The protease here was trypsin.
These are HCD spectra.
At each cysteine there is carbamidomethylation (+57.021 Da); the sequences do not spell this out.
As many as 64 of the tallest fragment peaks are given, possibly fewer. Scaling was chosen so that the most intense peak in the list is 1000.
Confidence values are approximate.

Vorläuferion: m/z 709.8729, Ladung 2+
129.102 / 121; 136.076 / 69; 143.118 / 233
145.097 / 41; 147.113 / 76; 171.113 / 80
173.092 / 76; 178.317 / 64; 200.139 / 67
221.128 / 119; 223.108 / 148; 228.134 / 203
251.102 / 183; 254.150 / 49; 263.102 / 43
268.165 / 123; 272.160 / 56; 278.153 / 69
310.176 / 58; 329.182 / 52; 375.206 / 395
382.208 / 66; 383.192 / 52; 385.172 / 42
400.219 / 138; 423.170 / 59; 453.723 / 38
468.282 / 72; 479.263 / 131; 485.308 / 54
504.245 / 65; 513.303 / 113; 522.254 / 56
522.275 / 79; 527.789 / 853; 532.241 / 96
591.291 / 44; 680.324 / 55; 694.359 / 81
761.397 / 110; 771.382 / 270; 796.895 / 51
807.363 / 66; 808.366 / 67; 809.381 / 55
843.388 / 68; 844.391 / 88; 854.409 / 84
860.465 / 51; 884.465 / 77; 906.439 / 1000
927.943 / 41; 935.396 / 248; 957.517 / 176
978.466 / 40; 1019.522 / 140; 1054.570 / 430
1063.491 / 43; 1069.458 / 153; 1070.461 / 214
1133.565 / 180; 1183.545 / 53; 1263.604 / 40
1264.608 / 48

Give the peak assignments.
147.113 y1; 278.153 y2; 375.206 y3; 522.275 y4; 694.359 y6; 809.381 y7; 906.439 y8; 453.723 y8++; 1019.522 y9; 1133.565 y10; 173.092 b2; 400.219 b4; 513.303 b5; 129.102 y1-H2O; 268.165 b3-H2O; 382.208 b4-H2O; 383.192 b4-NH3; 145.097 a2; 485.308 a5; 329.182 int(TLN); 385.172 int(PDTA); 532.241 int(PDTAF)

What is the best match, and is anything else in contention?
ATLNLPDTAFPMK
Reliability: high, 99%